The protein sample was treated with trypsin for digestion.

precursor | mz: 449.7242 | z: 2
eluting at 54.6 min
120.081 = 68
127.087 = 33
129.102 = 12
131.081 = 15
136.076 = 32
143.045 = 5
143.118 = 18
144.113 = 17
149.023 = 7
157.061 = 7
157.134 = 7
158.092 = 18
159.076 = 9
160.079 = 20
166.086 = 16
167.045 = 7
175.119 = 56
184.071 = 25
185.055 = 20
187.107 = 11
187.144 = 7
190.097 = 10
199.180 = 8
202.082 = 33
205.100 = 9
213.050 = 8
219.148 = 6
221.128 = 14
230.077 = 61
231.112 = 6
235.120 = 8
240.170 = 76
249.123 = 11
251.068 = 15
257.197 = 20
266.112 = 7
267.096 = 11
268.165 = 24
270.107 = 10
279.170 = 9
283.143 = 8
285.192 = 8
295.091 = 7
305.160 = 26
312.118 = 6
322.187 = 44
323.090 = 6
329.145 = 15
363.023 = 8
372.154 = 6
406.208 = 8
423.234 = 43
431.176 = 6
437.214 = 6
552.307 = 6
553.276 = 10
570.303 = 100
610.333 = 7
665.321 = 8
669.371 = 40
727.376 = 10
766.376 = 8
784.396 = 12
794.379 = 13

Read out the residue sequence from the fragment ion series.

The precursor's neutral mass is 897.434 Da, given m/z 449.7242 and charge 2+.

Reading from the C-terminal end, the y series starts at water plus a proton (19.018):
y1 175.119: +156.101 = R
y2 322.187: +147.068 = F
y3 423.234: +101.047 = T
y4 570.303: +147.069 = F
y5 669.371: +99.068 = V
y6 784.396: +115.025 = D
Delta (MH+ - last y): 114.05 = N

Starting from a proton (1.007), the b series reads from the N-terminus:
b2 230.077: +229.070 = a gap that may be D + N (this step gives no order)
b3 329.145: +99.068 = V

NDVFTFR matches; calculated mass 897.434 Da.

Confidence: 99%
Annotated peaks: 175.119 y1 | 322.187 y2 | 423.234 y3 | 570.303 y4 | 669.371 y5 | 784.396 y6 | 230.077 b2 | 329.145 b3 | 158.092 y1-NH3 | 305.160 y2-NH3 | 406.208 y3-NH3 | 553.276 y4-NH3 | 213.050 b2-NH3 | 312.118 b3-NH3 | 202.082 a2 | 221.128 int. FT-CO | 231.112 int. FT-H2O | 249.123 int. FT | 120.081 immonium F